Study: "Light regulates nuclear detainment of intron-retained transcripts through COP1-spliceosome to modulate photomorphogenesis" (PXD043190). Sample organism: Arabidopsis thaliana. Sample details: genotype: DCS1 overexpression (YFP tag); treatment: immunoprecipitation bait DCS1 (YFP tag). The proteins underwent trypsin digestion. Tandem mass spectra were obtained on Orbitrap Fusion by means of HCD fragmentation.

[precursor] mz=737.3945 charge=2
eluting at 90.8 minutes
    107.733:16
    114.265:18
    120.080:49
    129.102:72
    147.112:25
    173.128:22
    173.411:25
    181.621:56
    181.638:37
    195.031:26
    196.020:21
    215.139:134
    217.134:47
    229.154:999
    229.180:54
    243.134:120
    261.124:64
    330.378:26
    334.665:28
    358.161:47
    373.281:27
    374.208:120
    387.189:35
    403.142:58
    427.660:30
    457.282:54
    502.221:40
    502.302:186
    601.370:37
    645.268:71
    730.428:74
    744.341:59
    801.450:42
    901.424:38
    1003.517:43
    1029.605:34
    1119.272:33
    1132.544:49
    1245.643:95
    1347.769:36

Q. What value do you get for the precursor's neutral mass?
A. It is 1472.774 Da, since (m/z − 1.00728) × 2 gives that value.

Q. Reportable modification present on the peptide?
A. Modifications to report: none.

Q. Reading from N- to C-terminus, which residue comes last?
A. L/I, that is, leucine or isoleucine.

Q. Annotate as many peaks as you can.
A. 229.154 [y2+ +PL]; 1029.605 [y9+]; 243.134 [b2+ +LE]; 358.161 [b3+ +D]; 645.268 [b6+ +SAE]; 744.341 [b7+ +V]; 1132.544 [b10+ +KPY]; 1245.643 [b11+ +I]; 215.139 [a2+]; 261.124 [internal PY]; 374.208 [internal PYI]; 387.189 [internal SAEV]; 502.302 [internal KPYI]

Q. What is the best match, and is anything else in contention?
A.
1. LEDSAEVKPYIPL (secure)

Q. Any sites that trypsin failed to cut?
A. Missed cleavages: none.

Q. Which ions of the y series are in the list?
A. y2 and y9.